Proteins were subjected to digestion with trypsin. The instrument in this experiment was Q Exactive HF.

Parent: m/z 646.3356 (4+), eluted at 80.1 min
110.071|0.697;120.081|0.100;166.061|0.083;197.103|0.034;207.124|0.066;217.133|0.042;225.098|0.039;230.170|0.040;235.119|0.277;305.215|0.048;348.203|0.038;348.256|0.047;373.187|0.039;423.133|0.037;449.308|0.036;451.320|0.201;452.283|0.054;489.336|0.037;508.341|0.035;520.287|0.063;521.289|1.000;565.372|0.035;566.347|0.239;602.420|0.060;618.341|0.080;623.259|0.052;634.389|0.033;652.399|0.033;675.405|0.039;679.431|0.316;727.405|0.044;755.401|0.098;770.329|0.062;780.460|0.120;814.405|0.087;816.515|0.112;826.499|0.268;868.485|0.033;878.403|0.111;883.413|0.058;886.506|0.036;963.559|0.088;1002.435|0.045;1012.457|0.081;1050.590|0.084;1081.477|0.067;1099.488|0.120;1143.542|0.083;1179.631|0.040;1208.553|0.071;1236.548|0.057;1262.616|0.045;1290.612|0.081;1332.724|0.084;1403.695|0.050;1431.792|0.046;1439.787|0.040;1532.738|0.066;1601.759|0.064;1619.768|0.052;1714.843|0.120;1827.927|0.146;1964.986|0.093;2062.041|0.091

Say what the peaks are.
y1 +K[TMTpro] = 451.320, y2 +D = 566.347, y3 +L = 679.431, y4 +F = 826.499, y5 +H = 963.559, y6 +S = 1050.590, y7 +E = 1179.631, y9 +FL = 1439.787, y11 +C[Carbamidomethyl]D = 1714.843, y12 +L = 1827.927, y13 +H = 1964.986, y14 +P = 2062.041, b2 +[TMTpro]-TD = 521.289, b3 +P = 618.341, b4 +H = 755.401, b5 +L = 868.485, b7 +C[Carbamidomethyl]D = 1143.542, b8 +F = 1290.612, b9 +L = 1403.695, b10 +E = 1532.738, b11 +S = 1619.768, b11-H2O = 1601.759, a4 = 727.405, a8 = 1262.616, internal-SH-CO = 197.103, internal-PH-CO = 207.124, internal-SH = 225.098, internal-PH = 235.119, internal-PHL = 348.203, internal-C[Carbamidomethyl]DF = 423.133, internal-PHLC[Carbamidomethyl]D = 623.259, internal-PHLC[Carbamidomethyl]DF = 770.329, immonium H = 110.071, immonium F = 120.081, tag ion = 305.215

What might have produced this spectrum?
{"[TMTpro]-TDPHLC[Carbamidomethyl]DFLESHFLDK[TMTpro]": "secure"}

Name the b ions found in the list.
b2, b3, b4, b5, b7, b8, b9, b10 and b11.

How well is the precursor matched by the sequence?
Calculation gives m/z 646.3356, hence an error of 0.0 ppm.